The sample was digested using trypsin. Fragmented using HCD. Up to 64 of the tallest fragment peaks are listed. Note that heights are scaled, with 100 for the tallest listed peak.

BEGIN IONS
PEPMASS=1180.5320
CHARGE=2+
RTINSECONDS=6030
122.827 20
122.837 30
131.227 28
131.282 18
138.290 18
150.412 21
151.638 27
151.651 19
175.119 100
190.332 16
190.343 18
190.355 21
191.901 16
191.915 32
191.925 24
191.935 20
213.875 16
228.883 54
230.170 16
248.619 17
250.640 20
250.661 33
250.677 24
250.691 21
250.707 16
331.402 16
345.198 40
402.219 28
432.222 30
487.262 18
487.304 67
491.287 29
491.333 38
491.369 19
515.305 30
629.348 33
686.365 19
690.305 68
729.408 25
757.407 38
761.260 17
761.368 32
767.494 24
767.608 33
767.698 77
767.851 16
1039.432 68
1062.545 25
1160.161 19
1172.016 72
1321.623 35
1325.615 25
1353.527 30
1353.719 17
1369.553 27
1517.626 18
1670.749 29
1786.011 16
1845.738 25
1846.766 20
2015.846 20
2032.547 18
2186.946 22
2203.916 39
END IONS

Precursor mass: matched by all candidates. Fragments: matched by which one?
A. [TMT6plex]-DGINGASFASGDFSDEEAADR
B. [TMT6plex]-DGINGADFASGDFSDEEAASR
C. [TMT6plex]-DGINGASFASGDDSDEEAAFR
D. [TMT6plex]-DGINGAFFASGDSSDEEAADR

Answer A: [TMT6plex]-DGINGASFASGDFSDEEAADR.

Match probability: 0.99
Matched peaks: 175.12 [y1], 432.22 [y4], 690.31 [y6], 1039.43 [y9], 1369.55 [y13], 1845.74 [y18], 2015.85 [y20], 345.20 [b1], 402.22 [b2], 515.31 [b3], 629.35 [b4], 686.37 [b5], 757.41 [b6], 1062.55 [b9], 1321.62 [b12], 1670.75 [b15], 487.30 [a3], 729.41 [a6], 1172.02 [prec-NH3^2], 230.17 [whole tag]